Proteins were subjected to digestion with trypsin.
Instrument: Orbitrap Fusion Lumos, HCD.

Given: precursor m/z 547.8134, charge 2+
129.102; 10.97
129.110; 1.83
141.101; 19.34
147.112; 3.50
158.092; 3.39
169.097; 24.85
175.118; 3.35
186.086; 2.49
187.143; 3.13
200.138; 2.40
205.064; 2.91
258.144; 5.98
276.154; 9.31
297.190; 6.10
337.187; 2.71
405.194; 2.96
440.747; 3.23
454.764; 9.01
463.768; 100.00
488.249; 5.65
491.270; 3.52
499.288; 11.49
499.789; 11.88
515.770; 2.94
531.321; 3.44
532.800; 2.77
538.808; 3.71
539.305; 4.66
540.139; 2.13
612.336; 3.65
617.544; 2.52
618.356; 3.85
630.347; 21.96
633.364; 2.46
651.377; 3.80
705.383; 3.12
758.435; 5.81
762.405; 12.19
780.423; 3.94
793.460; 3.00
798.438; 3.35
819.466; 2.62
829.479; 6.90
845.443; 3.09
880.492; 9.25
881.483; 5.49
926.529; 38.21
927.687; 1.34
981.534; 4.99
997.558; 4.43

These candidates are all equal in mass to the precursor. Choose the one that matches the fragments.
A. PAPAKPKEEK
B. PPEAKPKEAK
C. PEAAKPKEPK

A (PAPAKPKEEK). Matched b and y ions stand at 13 for A, 3 for B and 3 for C.

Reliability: confident
Fragment annotation: 129.10 -> y1-H2O; 141.10 -> a2; 147.11 -> y1; 169.10 -> b2; 200.14 -> AK internal; 258.14 -> y2-H2O; 276.15 -> y2; 297.19 -> PAK internal; 337.19 -> b4; 405.19 -> y3; 454.76 -> y8-H2O^2; 463.77 -> y8^2; 499.29 -> y9^2; 499.79 -> y9^2 M+1; 538.81 -> precursor-H2O^2; 539.31 -> precursor-NH3^2; 612.34 -> y5-H2O; 630.35 -> y5; 651.38 -> PAKPKE internal; 758.44 -> y6; 819.47 -> b8; 829.48 -> y7; 926.53 -> y8; 997.56 -> y9